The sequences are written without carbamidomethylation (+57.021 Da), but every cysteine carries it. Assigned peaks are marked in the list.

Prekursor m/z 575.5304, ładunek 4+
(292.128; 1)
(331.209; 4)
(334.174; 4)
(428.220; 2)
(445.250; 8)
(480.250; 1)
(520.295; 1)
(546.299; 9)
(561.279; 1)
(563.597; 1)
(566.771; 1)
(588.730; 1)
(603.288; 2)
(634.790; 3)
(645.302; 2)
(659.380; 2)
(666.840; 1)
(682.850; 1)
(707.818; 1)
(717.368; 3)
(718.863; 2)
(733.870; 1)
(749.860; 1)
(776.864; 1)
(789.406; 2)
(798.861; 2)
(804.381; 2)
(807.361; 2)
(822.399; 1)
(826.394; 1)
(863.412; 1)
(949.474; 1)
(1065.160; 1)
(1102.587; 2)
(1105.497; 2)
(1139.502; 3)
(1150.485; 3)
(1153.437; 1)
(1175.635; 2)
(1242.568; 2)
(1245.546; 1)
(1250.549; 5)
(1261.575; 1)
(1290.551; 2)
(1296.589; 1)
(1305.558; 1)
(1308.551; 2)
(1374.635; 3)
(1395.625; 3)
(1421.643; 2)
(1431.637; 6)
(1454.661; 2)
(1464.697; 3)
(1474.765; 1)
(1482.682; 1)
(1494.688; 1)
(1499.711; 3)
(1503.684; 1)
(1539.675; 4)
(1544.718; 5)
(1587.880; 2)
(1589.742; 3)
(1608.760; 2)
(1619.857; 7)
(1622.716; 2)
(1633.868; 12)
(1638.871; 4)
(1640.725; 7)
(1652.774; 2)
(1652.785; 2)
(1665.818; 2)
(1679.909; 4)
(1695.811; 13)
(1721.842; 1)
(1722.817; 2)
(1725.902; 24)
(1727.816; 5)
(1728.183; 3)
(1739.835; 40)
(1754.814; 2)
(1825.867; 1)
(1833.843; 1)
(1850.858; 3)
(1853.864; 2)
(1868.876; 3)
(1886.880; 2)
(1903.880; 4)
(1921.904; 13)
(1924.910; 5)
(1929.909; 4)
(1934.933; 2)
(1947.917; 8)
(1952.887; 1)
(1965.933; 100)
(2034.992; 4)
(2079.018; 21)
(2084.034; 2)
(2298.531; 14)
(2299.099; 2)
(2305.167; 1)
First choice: no confident match
Neutral mass: 2298.092 Da

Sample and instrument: The analysed material came from Homo sapiens. Conditions of this sample: strain: Caco-2; material: cells. The digest was prepared with trypsin. Acquisition instrument: Q Exactive. Fragments with a clear isotope pattern were recalculated as singly charged ions.